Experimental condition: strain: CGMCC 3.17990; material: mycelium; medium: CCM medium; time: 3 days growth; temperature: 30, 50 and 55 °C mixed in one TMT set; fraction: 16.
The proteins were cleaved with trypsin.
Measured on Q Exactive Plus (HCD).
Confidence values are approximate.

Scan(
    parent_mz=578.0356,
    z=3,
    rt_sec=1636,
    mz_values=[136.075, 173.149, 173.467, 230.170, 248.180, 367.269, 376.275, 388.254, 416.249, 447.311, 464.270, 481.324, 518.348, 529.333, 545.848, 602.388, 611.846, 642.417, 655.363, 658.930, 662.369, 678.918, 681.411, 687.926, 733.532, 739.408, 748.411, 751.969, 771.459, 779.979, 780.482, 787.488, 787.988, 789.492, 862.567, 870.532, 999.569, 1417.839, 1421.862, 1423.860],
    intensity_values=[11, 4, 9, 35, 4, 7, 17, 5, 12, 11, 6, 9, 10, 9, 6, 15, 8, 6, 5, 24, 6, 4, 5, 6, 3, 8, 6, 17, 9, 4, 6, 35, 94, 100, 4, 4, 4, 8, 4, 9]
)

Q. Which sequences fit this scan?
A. [TMT6plex]-WLLEVEK[TMT6plex]K[TMT6plex]
ID confidence: near certain

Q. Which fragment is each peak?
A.
intact tag 230.170
y2++ 367.269
y1+ 376.275
a1+ 388.254
b1+ 416.249
y4++ 481.324
b2+ 529.333
y5++ 545.848
y6++ 602.388
b3+ 642.417
y7++ 658.930
b7++ 678.918
y2+ 733.532
b4+ 771.459
y3+ 862.567
b5+ 870.532
b6+ 999.569